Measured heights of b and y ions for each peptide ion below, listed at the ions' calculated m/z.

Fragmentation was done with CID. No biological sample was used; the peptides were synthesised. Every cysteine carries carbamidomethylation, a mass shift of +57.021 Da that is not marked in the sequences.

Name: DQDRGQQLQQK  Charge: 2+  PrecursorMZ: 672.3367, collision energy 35
244.093 20 b2
275.171 60 y2
350.654 20 b6^2+
386.719 100 y6^2+
403.230 20 y3
414.683 20 b7^2+
471.225 40 b8^2+
493.281 200 y8^2+
515.221 90 b4
516.314 60 y4
535.255 50 b9^2+
550.794 30 y9^2+
572.242 40 b5
599.284 90 b10^2+
614.823 999 y10^2+
644.373 110 y5
700.301 90 b6
772.431 10 y6
828.359 180 b7
829.453 70 y7
941.444 340 b8
1069.502 310 b9
1197.561 110 b10

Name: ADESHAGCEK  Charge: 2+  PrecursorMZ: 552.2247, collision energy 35
187.071 64 b2
276.155 32 y2
316.114 54 b3
351.155 269 y6^2+
394.671 322 y7^2+
403.146 32 b4
436.186 97 y3
459.193 999 y8^2+
479.172 64 b9^2+
493.208 752 y4
516.706 526 y9^2+
540.205 290 b5
564.245 763 y5
611.242 365 b6
668.263 107 b7
701.304 440 y6
788.336 398 y7
828.294 107 b8
917.378 150 y8
957.337 290 b9
1032.405 21 y9

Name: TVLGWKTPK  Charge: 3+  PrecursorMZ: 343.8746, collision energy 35
173.110 200 y3^2+
201.123 110 b2
358.708 40 y6^2+
415.250 999 y7^2+
442.255 20 b8^2+
464.784 90 y8^2+

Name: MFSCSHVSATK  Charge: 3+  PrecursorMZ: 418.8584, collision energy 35
279.116 80 b2
375.639 10 b6^2+
406.230 30 y4
445.213 30 y8^2+
488.729 999 y9^2+
505.298 20 y5
554.731 30 b10^2+
562.264 609 y10^2+
729.389 20 y7

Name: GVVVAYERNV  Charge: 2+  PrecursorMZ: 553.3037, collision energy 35
232.129 130 y2
256.166 250 b3
355.234 210 b4
376.190 10 y6^2+
388.230 200 y3
425.725 80 y7^2+
426.271 599 b5
437.743 170 b8^2+
475.259 260 y8^2+
494.764 999 b9^2+
517.273 470 y4
524.793 150 y9^2+
589.334 240 b6
680.336 849 y5
718.377 160 b7
751.373 599 y6
850.442 400 y7
874.478 450 b8
949.510 50 y8
988.521 150 b9